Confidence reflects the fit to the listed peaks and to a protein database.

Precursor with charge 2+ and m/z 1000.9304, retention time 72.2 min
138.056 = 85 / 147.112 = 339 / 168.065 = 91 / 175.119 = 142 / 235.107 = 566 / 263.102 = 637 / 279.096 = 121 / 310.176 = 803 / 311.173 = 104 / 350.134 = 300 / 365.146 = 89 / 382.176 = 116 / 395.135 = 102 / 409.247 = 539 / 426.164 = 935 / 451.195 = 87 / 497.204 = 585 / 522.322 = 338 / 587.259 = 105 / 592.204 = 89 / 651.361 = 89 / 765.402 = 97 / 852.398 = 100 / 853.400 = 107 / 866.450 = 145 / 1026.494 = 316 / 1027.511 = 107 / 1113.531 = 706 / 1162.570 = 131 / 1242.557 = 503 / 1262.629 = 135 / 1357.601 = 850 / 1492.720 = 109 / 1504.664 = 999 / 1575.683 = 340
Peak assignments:
* 1504.664 = y12
* 426.164 = b3
* 1357.601 = y11
* 310.176 = y2
* 1113.531 = y9
* 263.102 = b2
* 497.204 = b4
* 235.107 = a2
* 409.247 = y3
* 1242.557 = y10
* 1575.683 = y13
* 147.112 = y1
* 522.322 = y4
* 1026.494 = y8
* 350.134 = int(DYA)
* 866.450 = y7
* 279.096 = int(DY)
* 382.176 = int(YAF)
* 765.402 = y6
* 651.361 = y5
Sequences that fit:
- FDYAFDESC(cam)TNEIVYK	confident, 99%
PTMs: carbamidomethylation on C9; Elemental formula: C90H125N19O31S; Monoisotopic mass: 1999.8510 Da; Error: -2.4 ppm; Explained intensity: 85%; Backbone bonds with an ion: 14 of 15; Precursor neutral mass: 1999.846 Da; Order taken from the database: F1-D2

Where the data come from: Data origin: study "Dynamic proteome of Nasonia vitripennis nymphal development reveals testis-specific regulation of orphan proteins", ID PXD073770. Source organism: Nasonia vitripennis. For digestion, trypsin was used. Data were collected on Q Exactive HF.